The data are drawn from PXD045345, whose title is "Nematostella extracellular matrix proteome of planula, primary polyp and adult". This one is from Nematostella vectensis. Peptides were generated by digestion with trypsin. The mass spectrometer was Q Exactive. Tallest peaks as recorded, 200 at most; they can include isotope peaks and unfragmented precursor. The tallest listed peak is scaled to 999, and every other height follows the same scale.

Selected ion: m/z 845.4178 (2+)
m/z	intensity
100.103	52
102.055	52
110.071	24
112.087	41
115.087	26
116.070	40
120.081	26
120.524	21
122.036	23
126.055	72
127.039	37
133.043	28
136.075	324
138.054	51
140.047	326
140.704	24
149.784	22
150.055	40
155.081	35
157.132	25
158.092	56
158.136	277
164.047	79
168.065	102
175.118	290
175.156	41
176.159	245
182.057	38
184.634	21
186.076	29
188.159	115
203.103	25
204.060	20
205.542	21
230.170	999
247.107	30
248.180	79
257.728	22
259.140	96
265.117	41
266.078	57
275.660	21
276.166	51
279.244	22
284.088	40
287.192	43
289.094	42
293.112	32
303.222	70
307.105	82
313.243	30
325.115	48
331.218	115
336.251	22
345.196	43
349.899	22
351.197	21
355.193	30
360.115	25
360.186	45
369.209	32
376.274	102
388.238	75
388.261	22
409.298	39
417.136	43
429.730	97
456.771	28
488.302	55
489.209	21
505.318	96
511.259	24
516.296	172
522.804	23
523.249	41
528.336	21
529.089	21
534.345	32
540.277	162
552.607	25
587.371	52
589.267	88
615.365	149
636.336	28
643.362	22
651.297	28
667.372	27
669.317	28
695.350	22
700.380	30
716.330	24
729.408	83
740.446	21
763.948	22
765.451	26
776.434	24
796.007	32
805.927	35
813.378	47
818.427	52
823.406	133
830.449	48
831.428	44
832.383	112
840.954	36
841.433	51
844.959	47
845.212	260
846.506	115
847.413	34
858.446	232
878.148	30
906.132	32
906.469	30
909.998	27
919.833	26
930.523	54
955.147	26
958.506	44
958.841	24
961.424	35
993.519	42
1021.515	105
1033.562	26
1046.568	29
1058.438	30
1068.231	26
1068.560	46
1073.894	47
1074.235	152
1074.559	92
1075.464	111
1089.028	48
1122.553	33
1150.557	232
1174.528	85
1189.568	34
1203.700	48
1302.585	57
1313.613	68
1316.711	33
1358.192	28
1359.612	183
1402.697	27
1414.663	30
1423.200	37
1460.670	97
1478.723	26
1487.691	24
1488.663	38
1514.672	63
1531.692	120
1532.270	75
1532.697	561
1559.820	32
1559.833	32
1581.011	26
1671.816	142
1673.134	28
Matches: {"[+229.1629]-TGQVNEYEYTTR": "confident"}
Calculated monoisotopic mass: 1688.8209 Da
Precursor error: +0.1 ppm
Matched intensity: 40%
Cleavages seen: 11 of 11
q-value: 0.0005
Protein: Uncharacterized protein (NEMVEDRAFT_v1g194103, A7SVW9)
Protein positions: 127-138
Protein's organism: Nematostella vectensis
Order not shown by the fragments: none
Peak labels: 102.055 -> imm. E; 112.087 -> imm. R-NH3; 136.075 -> imm. Y; 158.092 -> y1-NH3+; 175.118 -> y1+; 230.170 -> tag ion; 259.140 -> y2-NH3+; 276.166 -> y2+; 303.222 -> a1+; 331.218 -> b1+; 360.186 -> y3-NH3+; 388.238 -> b2+; 488.302 -> a3+; 516.296 -> b3+; 523.249 -> y4-NH3+; 540.277 -> y4+; 587.371 -> a4+; 615.365 -> b4+; 669.317 -> y5+; 729.408 -> b5+; 830.449 -> a6+; 832.383 -> y6+; 841.433 -> b6-NH3+; 858.446 -> b6+; 961.424 -> y7+; 993.519 -> a7+; 1021.515 -> b7+; 1058.438 -> y8-NH3+; 1075.464 -> y8+; 1122.553 -> a8+; 1150.557 -> b8+; 1174.528 -> y9+; 1302.585 -> y10+; 1313.613 -> b9+; 1359.612 -> y11+; 1414.663 -> b10+